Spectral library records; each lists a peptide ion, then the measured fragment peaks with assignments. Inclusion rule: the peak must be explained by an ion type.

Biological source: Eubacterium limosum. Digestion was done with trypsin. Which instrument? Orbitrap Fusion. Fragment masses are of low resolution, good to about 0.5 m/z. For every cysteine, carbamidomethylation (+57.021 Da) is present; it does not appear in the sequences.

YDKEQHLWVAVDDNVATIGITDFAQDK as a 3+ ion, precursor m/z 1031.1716
<peaks>
608.4 Th / 10 (y5)
685.6 Th / 7 (b11^2+)
723.4 Th / 12 (y6)
743.1 Th / 8 (b12^2+)
800.6 Th / 12 (b13^2+)
824.5 Th / 28 (y7)
825.4 Th / 9 (y7 isotope)
857.8 Th / 12 (b14^2+)
907.2 Th / 60 (b15^2+)
914.5 Th / 8 (b7)
937.6 Th / 16 (y8)
938.5 Th / 11 (y8 isotope)
942.8 Th / 39 (b16^2+)
984.2 Th / 11 (b17-H2O^2+)
993.3 Th / 29 (b17^2+)
994.6 Th / 100 (y9)
995.6 Th / 46 (y9 isotope)
1049.8 Th / 74 (b18^2+)
1078.3 Th / 21 (b19^2+)
1100.5 Th / 10 (b8)
1101.6 Th / 4 (b8 isotope)
1107.6 Th / 20 (y10)
1108.7 Th / 10 (y10 isotope)
1134.9 Th / 40 (b20^2+)
1185.3 Th / 16 (b21^2+)
1199.6 Th / 14 (b9)
1200.7 Th / 9 (b9 isotope)
1208.7 Th / 29 (y11)
1209.7 Th / 13 (y11 isotope)
1242.9 Th / 14 (b22^2+)
1261.7 Th / 5 (y12-H2O)
1270.7 Th / 6 (b10)
1279.7 Th / 46 (y12)
1280.7 Th / 25 (y12 isotope)
1316.4 Th / 11 (b23^2+)
1351.9 Th / 13 (b24^2+)
1369.8 Th / 6 (b11)
1370.7 Th / 4 (b11 isotope)
1415.9 Th / 13 (b25^2+)
1473.5 Th / 8 (b26^2+)
1492.9 Th / 5 (y14)
1607.9 Th / 4 (y15)
1722.9 Th / 6 (y16)
1723.9 Th / 5 (y16 isotope)
</peaks>
Probability: 99%

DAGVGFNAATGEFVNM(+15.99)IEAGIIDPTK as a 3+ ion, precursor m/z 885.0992
<peaks>
345.3 Th / 17 (y3)
460.2 Th / 48 (y4)
461.1 Th / 16 (y4 isotope)
573.3 Th / 34 (y5)
669.1 Th / 14 (b14^2+)
686.5 Th / 13 (y6)
743.4 Th / 47 (y7)
744.4 Th / 24 (y7 isotope)
782.7 Th / 21 (y14^2+)
799.5 Th / 68 (b16^2+)
803.4 Th / 16 (b9)
804.3 Th / 10 (b9 isotope)
814.3 Th / 32 (y8)
815.5 Th / 15 (y8 isotope)
856.2 Th / 16 (b17^2+)
875.6 Th / 9 (y16^2+)
904.4 Th / 13 (b10)
911.5 Th / 10 (b18-H2O^2+)
926.4 Th / 9 (y9-NH3 or y17^2+)
943.4 Th / 40 (y9)
956.0 Th / 17 (b19^2+)
961.7 Th / 12 (y18^2+)
984.6 Th / 77 (b20^2+)
1041.2 Th / 100 (b21^2+)
1054.4 Th / 8 (y20^2+)
1056.6 Th / 15 (y10)
1057.6 Th / 8 (y10 isotope)
1090.4 Th / 16 (b12)
1091.5 Th / 11 (b12 isotope)
1097.8 Th / 94 (b22^2+)
1155.1 Th / 9 (b23^2+)
1156.2 Th / 53 (y22^2+)
1237.6 Th / 16 (b13)
1318.6 Th / 20 (b14-H2O)
1336.7 Th / 13 (b14)
1337.5 Th / 8 (b14 isotope)
1597.8 Th / 8 (b16)
</peaks>
Probability: 99%

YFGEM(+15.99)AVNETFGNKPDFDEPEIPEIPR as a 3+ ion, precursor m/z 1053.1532
<peaks>
611.4 Th / 100 (y5)
612.4 Th / 9 (y5 isotope)
841.9 Th / 26 (y14^2+)
898.9 Th / 17 (y15^2+)
910.3 Th / 8 (b8-H2O)
927.3 Th / 34 (y16^2+)
950.6 Th / 64 (y8)
951.6 Th / 28 (y8 isotope)
1000.8 Th / 30 (y17^2+)
1079.6 Th / 40 (y9)
1080.8 Th / 14 (y9 isotope)
1104.7 Th / 26 (b19^2+)
1172.9 Th / 41 (y20^2+)
1218.0 Th / 9 (b21^2+)
1258.0 Th / 24 (y22^2+)
1305.7 Th / 14 (b11)
1443.9 Th / 9 (b25^2+)
1476.8 Th / 24 (b13)
1553.7 Th / 16 (y13)
1554.9 Th / 14 (y13 isotope)
</peaks>
Probability: 99%

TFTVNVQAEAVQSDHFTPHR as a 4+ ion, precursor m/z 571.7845
<peaks>
221.2 Th / 15 (a2)
249.2 Th / 10 (b2)
498.9 Th / 24 (y8^2+ or y13^3+)
531.4 Th / 15 (b10^2+)
545.3 Th / 15 (b5-H2O)
562.7 Th / 100 (y9^2+)
612.6 Th / 40 (y10^2+)
648.1 Th / 38 (y11^2+)
679.4 Th / 100 (y18^3+ or b13-H2O^2+)
712.4 Th / 35 (y12^2+)
747.9 Th / 69 (y13^2+)
</peaks>
Probability: 99%